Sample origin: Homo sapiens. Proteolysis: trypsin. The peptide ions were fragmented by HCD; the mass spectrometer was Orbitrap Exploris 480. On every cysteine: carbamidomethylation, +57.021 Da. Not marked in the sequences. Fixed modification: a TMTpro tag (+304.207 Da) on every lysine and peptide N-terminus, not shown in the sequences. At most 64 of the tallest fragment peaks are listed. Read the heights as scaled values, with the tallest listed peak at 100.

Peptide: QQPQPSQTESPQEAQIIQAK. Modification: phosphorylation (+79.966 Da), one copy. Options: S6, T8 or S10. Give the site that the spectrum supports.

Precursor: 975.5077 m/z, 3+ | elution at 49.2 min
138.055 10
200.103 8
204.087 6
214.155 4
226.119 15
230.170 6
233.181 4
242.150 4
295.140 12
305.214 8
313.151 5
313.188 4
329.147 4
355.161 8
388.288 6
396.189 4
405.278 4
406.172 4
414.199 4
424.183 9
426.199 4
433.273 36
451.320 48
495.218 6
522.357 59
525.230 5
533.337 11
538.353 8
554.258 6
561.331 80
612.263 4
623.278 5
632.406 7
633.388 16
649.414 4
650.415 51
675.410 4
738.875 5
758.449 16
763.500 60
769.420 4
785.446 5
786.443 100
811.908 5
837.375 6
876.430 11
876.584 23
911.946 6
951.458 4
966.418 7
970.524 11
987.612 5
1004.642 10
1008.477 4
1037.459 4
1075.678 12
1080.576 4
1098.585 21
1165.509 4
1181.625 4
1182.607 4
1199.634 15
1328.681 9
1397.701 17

QQPQPSQTES[Phospho]PQEAQIIQAK, with S10 as the site. What is seen for b8 at 1199.634 and b9 at 1328.681 fits S10 and does not fit T8. ion(s): b6 at 970.524, b7 at 1098.585 and b8 at 1199.634 | fits: S10 | does not fit: S6.

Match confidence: 99%
Ions assigned:
200.103 → internal AQ
214.155 → internal QI-CO
226.119 → internal QP
242.150 → internal QI
295.140 → internal QPS-H2O
305.214 → intact tag
313.151 → internal QPS
313.188 → internal AQI
329.147 → internal QEA
355.161 → internal PQE
405.278 → a1
414.199 → internal PSQT
426.199 → internal PQEA
433.273 → b1
451.320 → y1
522.357 → y2
533.337 → a2
554.258 → internal PQEAQ
561.331 → b2
632.406 → y3-H2O
633.388 → y3-NH3
650.415 → y3
758.449 → a4
763.500 → y4
769.420 → b4-NH3
786.443 → b4
876.584 → y5
970.524 → b6
987.612 → y6-NH3
1004.642 → y6
1075.678 → y7
1080.576 → b7-H2O
1098.585 → b7
1181.625 → b8-H2O
1199.634 → b8
1328.681 → b9
1397.701 → b10-H3PO4